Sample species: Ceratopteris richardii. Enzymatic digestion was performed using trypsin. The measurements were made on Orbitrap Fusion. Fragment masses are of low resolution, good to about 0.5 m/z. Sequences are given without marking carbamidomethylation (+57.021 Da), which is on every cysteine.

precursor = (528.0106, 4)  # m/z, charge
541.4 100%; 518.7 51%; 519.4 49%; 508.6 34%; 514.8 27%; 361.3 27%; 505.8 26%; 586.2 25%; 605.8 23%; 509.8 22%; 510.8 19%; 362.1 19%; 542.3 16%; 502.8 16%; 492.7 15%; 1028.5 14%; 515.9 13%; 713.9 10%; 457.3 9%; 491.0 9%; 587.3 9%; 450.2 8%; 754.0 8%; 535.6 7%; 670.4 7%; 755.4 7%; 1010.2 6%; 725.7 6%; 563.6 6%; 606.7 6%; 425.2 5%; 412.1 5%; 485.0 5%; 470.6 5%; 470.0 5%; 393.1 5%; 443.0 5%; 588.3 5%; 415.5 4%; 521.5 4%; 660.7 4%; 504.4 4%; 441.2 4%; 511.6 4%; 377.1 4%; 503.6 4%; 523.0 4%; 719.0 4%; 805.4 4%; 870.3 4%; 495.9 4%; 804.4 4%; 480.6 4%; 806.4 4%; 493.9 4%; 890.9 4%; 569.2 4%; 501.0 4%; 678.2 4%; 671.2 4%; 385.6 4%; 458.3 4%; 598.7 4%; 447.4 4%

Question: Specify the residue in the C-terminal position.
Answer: Residue: arginine (R).

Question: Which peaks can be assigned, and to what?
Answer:
361.3 → y10^3+
412.1 → y4-18
457.3 → y8^2+
492.7 → y9^2+
505.8 → b9-18^2+
508.6 → y14^3+
514.8 → b9^2+
541.4 → y10^2+
586.2 → y5 or b5
605.8 → y11^2+
713.9 → y13^2+
1028.5 → b9

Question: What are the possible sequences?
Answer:
1. KQDDVPSEEPAEPTRPGTR (98%)

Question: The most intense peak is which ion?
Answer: m/z: 541.4 | Ion: y10^2+ | Description: the last 10 residues (PAEPTRPGTR), charge 2+

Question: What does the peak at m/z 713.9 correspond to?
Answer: The peak at m/z 713.9 belongs to y13^2+, i.e. the last 13 residues (SEEPAEPTRPGTR), charge 2+.

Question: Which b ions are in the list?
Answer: b9.

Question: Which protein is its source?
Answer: NAD(P)-binding domain-containing protein (KP509_19G051100, A0A8T2SNV0), residues 79 to 97.